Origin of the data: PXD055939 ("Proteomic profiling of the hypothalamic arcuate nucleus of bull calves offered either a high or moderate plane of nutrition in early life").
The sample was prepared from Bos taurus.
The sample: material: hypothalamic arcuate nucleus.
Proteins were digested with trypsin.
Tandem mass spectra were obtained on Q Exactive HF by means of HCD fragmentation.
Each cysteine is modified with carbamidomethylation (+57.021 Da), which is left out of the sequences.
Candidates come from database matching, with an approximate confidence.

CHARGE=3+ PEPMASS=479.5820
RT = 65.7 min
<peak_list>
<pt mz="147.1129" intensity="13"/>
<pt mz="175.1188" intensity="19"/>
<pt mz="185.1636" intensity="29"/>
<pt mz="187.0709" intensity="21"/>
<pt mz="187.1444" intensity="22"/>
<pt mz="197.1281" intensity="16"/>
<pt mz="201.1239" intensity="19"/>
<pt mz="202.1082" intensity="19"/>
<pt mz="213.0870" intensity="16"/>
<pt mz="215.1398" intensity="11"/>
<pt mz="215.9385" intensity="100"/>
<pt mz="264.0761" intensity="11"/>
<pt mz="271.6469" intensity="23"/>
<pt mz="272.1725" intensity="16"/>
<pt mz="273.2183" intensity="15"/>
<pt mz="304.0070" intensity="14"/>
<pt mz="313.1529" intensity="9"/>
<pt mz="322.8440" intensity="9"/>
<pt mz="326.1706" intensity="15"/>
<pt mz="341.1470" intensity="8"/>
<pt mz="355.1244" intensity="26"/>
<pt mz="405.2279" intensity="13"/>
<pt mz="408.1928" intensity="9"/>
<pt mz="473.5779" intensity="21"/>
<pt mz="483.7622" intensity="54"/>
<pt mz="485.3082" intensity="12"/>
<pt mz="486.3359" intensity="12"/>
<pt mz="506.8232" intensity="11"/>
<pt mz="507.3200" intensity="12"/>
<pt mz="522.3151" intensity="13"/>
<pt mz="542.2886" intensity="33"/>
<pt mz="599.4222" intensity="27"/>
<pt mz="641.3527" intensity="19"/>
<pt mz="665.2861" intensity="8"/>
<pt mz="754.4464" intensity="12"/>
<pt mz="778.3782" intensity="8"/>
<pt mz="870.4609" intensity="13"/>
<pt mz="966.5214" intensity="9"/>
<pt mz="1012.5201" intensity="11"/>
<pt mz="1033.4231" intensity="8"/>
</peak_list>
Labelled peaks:
y1 +R	175.1188
y3 +VM	405.2279
y4 +H	542.2886
y4^2	271.6469
y5 +V	641.3527
y6 +L	754.4464
y8 +PD	966.5214
y8^2	483.7622
b4-17	355.1244
b7-18	665.2861
b8-18	778.3782
parent-18^3	473.5779
internal PDL	326.1706
Possible sequences:
1. QGEGVPDLVHVMR, 0.99
Chemical formula: C61H101N19O19S
Precursor mass error: -0.0 ppm
Share of listed intensity explained: 35%
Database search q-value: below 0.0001
Neutral mass: 1435.724 Da
Order not shown by the fragments: Q1-V5, P6-D7, V11-M12